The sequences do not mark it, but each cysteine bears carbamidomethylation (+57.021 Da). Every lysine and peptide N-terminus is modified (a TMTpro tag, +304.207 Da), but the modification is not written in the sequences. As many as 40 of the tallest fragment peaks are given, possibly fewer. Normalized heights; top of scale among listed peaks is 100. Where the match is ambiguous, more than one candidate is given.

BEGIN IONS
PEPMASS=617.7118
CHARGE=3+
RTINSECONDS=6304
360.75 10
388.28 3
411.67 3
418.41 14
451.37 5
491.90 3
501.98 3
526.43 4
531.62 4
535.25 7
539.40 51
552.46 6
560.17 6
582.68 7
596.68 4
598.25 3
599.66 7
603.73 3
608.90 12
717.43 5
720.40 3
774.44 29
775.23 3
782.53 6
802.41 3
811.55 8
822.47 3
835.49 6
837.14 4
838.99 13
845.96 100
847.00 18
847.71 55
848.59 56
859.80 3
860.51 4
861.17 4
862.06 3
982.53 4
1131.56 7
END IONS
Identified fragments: [(720.40, "y3"), (360.75, "y3++"), (835.49, "y4"), (539.40, "y6++"), (717.43, "y9++"), (774.44, "b4"), (1131.56, "b7"), (782.53, "b8++"), (838.99, "b9++"), (418.41, "y4++ or b1")]
Candidate peptides:
  ILQDLEDKIR | very high
Modifications: only the fixed ones; Mass error: +0.7 ppm; Intensity explained: 29%; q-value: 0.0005; Source protein: Pleckstrin homology domain-containing family A member 7 (Plekha7, Q3UIL6); Location: 701-710; Order not shown by the fragments: L2-D4, L5-E6

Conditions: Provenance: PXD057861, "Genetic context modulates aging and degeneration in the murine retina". Species sampled: Mus musculus. Sample conditions: material: retina; mixed conditions: nine mouse strains at 4, 12 and 18 months, both sexes, plus pooled carrier channel. Proteins were cut into peptides with trypsin. The mass spectrometer used was Orbitrap Eclipse, with CID as the fragmentation method. Fragment tolerance: 0.5 m/z.